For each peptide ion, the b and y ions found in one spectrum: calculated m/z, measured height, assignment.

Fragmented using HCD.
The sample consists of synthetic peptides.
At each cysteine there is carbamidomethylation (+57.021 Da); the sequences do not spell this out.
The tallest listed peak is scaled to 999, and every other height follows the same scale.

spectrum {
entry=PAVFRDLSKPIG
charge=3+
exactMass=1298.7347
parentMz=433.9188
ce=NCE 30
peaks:
169.10,509 [b2]  189.12,90 [y2]  268.17,90 [b3]  286.18,999 [y3]  343.68,80 [b6++]  365.21,40 [y7++]  414.27,80 [y4]  415.23,20 [b4]  443.26,20 [y8++]  443.74,50 [b8++]
501.30,30 [y5]  507.79,440 [b9++]  516.80,170 [y9++]  556.32,40 [b10++]  566.33,460 [y10++]  601.85,779 [y11++]  614.39,10 [y6]  686.36,30 [b6]  729.41,20 [y7]  799.45,40 [b7]
886.48,80 [b8]  1032.58,20 [y9]
}

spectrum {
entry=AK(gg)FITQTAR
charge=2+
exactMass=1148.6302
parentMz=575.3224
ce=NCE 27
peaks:
175.12,40 [y1]  246.16,20 [y2]  314.18,210 [b2]  347.20,60 [y3]  461.25,130 [b3]  475.26,70 [y4]  539.80,140 [y8++]  574.33,60 [b4]  576.31,300 [y5]  675.38,20 [b5]
689.39,310 [y6]  803.44,10 [b6]  836.46,999 [y7]  975.53,10 [b8]
}

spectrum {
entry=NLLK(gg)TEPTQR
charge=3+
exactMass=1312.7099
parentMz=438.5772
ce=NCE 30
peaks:
175.12,120 [y1]  228.13,140 [b2]  251.14,260 [y4++]  303.18,80 [y2]  341.22,60 [b3]  404.23,180 [y3]  487.26,70 [y7++]  501.28,999 [y4]  506.28,10 [b8++]  543.80,60 [y8++]
600.34,30 [y9++]  630.32,90 [y5]  731.37,210 [y6]  973.51,20 [y7]
}

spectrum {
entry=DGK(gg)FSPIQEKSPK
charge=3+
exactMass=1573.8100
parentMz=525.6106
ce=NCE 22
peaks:
147.11,20 [y1]  173.06,10 [b2]  230.15,10 [y4++]  244.17,20 [y2]  331.20,30 [y3]  358.70,30 [y6++]  373.68,40 [b6++]  415.19,350 [b3]  430.22,20 [b7++]  459.29,30 [y4]
463.77,150 [y8++]  494.25,20 [b8++]  507.28,350 [y9++]  558.77,10 [b9++]  562.26,70 [b4]  580.82,999 [y10++]  588.34,50 [y5]  649.29,60 [b5]  666.33,10 [b11++]  701.89,90 [y11++]
714.86,10 [b12++]  716.39,130 [y6]  730.40,30 [y12++]  746.35,20 [b6]  829.48,10 [y7]  859.43,30 [b7]  926.53,20 [y8]  1116.53,10 [b9]
}

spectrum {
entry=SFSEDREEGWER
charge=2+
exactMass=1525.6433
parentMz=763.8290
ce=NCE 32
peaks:
175.12,679 [y1]  235.11,190 [b2]  304.16,50 [y2]  322.14,60 [b3]  481.23,999 [y7++]  538.74,470 [y8++]  547.26,380 [y4]  646.78,70 [y10++]  676.30,190 [y5]  676.77,30 [b11++]
720.31,40 [y11++]  722.31,80 [b6]  805.35,200 [y6]  851.35,140 [b7]  980.40,240 [b8]  1037.42,110 [b9]  1223.50,150 [b10]  1352.54,300 [b11]
}

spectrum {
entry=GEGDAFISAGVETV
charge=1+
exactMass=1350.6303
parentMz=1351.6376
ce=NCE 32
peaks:
118.09,190 [y1]  187.07,490 [b2]  219.13,200 [y2]  244.09,989 [b3]  348.18,270 [y3]  359.12,819 [b4]  430.16,719 [b5]  504.27,330 [y5]  577.23,999 [b6]  690.31,470 [b7]
777.34,130 [b8]  848.38,120 [b9]  905.40,170 [b10]
}

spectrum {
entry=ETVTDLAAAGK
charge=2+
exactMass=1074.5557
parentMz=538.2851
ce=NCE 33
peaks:
147.11,100 [y1]  204.13,310 [y2]  231.10,180 [b2]  275.17,430 [y3]  330.17,100 [b3]  346.21,380 [y4]  373.71,20 [y8++]  417.25,430 [y5]  530.33,390 [y6]  645.36,549 [y7]
746.40,999 [y8]  845.47,280 [y9]  946.52,20 [y10]
}

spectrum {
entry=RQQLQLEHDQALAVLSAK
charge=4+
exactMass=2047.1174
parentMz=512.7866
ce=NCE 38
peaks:
147.11,470 [y1]  207.12,120 [b3++]  218.15,230 [y2]  285.17,160 [b2]  305.18,579 [y3]  413.23,639 [b3]  418.27,549 [y4]  526.31,230 [b4]  574.79,899 [b9++]  576.82,70 [y11++]
588.37,529 [y6]  638.82,999 [b10++]  654.37,180 [b5]  674.34,749 [b11++]  701.46,80 [y7]  730.88,70 [b12++]  766.40,40 [b13++]  767.45,120 [b6]  896.49,390 [b7]  1148.58,40 [b9]
}